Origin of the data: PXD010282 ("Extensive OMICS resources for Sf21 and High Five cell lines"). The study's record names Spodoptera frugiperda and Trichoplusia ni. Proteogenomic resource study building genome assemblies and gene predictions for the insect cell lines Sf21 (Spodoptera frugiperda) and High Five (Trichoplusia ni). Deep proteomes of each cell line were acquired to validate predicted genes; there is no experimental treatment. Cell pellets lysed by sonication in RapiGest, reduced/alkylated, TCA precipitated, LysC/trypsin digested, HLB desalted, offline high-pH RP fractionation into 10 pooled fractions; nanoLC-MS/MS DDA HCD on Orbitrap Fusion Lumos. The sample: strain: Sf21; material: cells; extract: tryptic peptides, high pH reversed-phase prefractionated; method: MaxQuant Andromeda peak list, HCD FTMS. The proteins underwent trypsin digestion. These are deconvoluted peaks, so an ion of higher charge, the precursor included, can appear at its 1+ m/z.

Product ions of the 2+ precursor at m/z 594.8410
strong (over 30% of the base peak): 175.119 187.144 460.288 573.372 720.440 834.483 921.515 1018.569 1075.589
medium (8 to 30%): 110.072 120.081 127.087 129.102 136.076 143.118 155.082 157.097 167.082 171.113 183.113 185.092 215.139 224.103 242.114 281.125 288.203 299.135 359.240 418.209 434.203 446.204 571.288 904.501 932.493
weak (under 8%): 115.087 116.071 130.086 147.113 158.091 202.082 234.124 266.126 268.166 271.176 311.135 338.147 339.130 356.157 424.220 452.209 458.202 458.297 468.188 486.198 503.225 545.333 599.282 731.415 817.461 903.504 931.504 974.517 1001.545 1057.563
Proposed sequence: IGPSNFITAIR
Chance of being right: 99%
Modifications: none; Formula: C54H89N15O15; Precursor error: +1.0 ppm; Measured neutral mass: 1187.667 Da; Order taken from the database: none
Marked peaks:
* 573.372 = y5
* 921.515 = y8
* 834.483 = y7
* 460.288 = y4
* 720.440 = y6
* 1075.589 = y10
* 1018.569 = y9
* 175.119 = y1
* 187.144 = int. IT-CO
* 157.097 = int. PS-CO
* 127.087 = int. GP-CO
* 185.092 = int. PS
* 155.082 = int. GP
* 120.081 = immonium F
* 359.240 = y3
* 299.135 = int. PSN
* 242.114 = int. GPS
* 171.113 = b2
* 288.203 = y2
* 215.139 = int. IT
* 446.204 = int. PSNF
* 281.125 = int. PSN-H2O
* 224.103 = int. GPS-H2O
* 143.118 = a2
* 167.082 = int. PS-H2O
* 1001.545 = y9-NH3
* 271.176 = y2-NH3
* 903.504 = y8-H2O
* 817.461 = y7-NH3
* 202.082 = int. SN
* 356.157 = int. GPSN
* 158.091 = y1-NH3
* 599.282 = b6-NH3
* 268.166 = b3